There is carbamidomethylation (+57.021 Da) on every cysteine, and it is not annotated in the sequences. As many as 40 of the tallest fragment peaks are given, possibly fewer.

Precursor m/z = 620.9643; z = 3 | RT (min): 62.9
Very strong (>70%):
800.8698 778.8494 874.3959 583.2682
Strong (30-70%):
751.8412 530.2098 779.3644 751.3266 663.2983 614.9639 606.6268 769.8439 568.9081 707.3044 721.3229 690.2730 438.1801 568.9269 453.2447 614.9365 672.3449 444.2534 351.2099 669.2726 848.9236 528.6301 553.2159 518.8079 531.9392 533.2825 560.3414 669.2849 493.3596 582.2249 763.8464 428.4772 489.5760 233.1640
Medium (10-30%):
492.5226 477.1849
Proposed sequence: LFVGGLDWSTTQETLR with a calcium ion in place of two protons (+37.947 Da) (unlocalised)
Certainty: less likely
Runners-up: IFTEDRFAQDSEM[+15.9949]KK [less likely]
More than one peptide fits the precursor and some of the fragments.
Observed mass: 1859.871 Da
Peak labels, taking the likeliest candidate: a2 = 233.1640, y15^3 = 583.2682, precursor-H2O^3 = 614.9639, y13^2 = 751.3266, y14^2 = 800.8698, y15^2 = 874.3959

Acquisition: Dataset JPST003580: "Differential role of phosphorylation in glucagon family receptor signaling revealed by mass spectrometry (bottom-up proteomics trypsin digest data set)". The sample was obtained from Homo sapiens. The sample: strain: FreeStyle 293-F; material: cells; treatment: biotinylated GCGR antagonist; dose: 1 µM; time: 10 min. Enzymatic digestion was performed using trypsin.